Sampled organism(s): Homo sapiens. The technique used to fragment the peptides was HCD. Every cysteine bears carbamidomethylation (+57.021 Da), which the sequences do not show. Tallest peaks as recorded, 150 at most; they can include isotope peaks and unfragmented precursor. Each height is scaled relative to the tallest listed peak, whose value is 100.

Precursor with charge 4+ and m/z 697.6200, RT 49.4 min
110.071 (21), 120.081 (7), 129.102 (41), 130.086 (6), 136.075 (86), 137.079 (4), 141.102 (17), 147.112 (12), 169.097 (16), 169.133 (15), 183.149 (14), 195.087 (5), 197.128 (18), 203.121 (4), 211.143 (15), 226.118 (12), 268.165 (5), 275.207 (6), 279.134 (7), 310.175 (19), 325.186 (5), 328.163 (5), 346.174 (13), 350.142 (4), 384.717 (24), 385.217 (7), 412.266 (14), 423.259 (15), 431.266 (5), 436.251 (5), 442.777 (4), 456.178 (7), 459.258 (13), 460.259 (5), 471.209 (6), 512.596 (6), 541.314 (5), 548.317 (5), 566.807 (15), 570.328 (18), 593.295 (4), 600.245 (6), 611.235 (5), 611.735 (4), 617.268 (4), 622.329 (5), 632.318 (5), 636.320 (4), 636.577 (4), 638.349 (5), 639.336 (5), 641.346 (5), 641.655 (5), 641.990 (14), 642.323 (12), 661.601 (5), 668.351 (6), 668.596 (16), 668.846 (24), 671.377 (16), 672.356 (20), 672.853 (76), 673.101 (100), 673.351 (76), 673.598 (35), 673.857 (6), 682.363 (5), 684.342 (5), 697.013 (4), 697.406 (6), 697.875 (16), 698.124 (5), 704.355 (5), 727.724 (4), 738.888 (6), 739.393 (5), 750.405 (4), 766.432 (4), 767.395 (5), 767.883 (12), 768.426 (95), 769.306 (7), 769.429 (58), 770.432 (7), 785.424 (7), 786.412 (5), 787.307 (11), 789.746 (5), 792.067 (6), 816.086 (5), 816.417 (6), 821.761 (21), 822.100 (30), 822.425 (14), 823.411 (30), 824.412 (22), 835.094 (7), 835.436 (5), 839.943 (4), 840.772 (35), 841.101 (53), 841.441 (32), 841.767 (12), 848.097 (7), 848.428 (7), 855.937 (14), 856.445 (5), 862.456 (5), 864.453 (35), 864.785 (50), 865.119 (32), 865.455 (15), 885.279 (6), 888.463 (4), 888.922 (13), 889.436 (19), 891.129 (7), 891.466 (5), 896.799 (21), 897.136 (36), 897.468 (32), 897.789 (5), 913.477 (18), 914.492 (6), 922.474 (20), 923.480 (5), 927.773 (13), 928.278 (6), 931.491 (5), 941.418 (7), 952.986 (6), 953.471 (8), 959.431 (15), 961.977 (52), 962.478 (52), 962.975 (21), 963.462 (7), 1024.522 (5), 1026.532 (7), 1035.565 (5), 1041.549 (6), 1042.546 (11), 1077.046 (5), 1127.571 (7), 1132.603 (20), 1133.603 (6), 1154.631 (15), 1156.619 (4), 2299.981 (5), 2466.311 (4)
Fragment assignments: 147.112 y1 +K; 275.207 y2 +K; 412.266 y3 +H; 785.424 y6 +IME; 1041.549 y8 +QQ; 1154.631 y9 +L; 738.888 y12 2+ +GHQ; 855.937 y14 2+ +YA; 961.977 y16 2+ +PD; 641.655 y16 3+; 821.761 y21 3+; 840.772 y22 3+ +G; 864.453 y23 3+ +A; 896.799 y24 3+ +P; 672.853 y24 4+; 197.128 b2 +VP; 268.165 b3 +A; 325.186 b4 +G; 668.351 b19 3+; 129.102 y1-H2O; 130.086 y1-NH3; 328.163 y5-NH3 2+; 1024.522 y8-NH3; 953.471 y16-NH3 2+; 169.133 a2; 226.118 int(PAG); 436.251 int(PAGPL); 110.071 immonium H; 136.075 immonium Y; 137.079 immonium Y 13C; 673.101 y24 4+ 13C; 673.351 y24 4+ 13C2; 673.598 y24 4+ 13C3; 739.393 y12 2+ 13C; 822.100 y21 3+ 13C; 841.101 y22 3+ 13C; 841.441 y22 3+ 13C2; 856.445 y14 2+ 13C; 864.785 y23 3+ 13C; 865.119 y23 3+ 13C2; 865.455 y23 3+ 13C3; 897.136 y24 3+ 13C; 897.468 y24 3+ 13C2; 962.478 y16 2+ 13C; 962.975 y16 2+ 13C2
Candidates: {"VPAGPLTTKPDYAGHQLQQIMEHKK": "99%"}
Elemental formula: C124H199N35O36S | Calculated monoisotopic mass: 2786.4538 Da | Mass error: -1.0 ppm | Share of listed intensity explained: 52% | Protein: Snurportin-1 (SNUPN, O95149) | Residues: 290-314 | Taxon: Homo sapiens | Neutral mass: 2786.451 Da | Residues the ladder does not order: P5-K9, P10-D11, Y12-A13, G14-Q16, I20-E22